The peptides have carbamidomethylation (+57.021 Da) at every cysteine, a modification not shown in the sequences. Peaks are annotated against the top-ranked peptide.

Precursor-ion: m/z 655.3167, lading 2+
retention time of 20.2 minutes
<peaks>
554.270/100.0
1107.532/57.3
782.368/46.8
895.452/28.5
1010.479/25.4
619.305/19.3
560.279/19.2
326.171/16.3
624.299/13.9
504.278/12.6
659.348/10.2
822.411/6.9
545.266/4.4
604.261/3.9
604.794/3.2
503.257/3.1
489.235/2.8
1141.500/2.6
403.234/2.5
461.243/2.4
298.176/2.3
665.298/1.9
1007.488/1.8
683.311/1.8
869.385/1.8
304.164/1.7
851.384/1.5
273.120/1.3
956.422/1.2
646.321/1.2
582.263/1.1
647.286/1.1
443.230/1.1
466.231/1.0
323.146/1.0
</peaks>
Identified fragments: 304.16 [y2 +ER] | 403.23 [y3 +V] | 504.28 [y4 +T] | 619.31 [y5 +D] | 782.37 [y6 +Y] | 895.45 [y7 +I] | 1010.48 [y8 +D] | 1107.53 [y9 +P] | 554.27 [y9 2+] | 604.79 [y10 2+ +T] | 545.27 [y9-H2O 2+] | 326.17 [PDI internal] | 489.24 [PDIY internal] | 604.26 [PDIYD internal]
What it could be:
1. TTPDIYDTVER - very high
Modifications: none; Elemental formula: C56H88N14O22; Error: -0.7 ppm; Cleavages seen: 9 of 10; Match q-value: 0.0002; Peptide ends: one end was not made by the enzyme; Residues whose order the peaks leave open: E10-R11

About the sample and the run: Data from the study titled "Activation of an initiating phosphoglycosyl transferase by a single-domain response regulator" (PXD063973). Material from Myxococcus xanthus DK 1622 was analysed. The study asks how the phosphorylated single-domain response regulator EpsW activates exopolysaccharide biosynthesis in Myxococcus xanthus. It compares whole-cell proteomes of an epsW deletion mutant and wild type, and uses MiniTurbo proximity labelling (mTurbo-EpsW versus an sfGFP-mTurbo control) in wild type, difE and difD difG mutant backgrounds to find EpsW interaction partners. Sample conditions: strain: DK1622 background; material: cells. The proteins underwent trypsin digestion. Measured on Orbitrap Exploris 480 (HCD).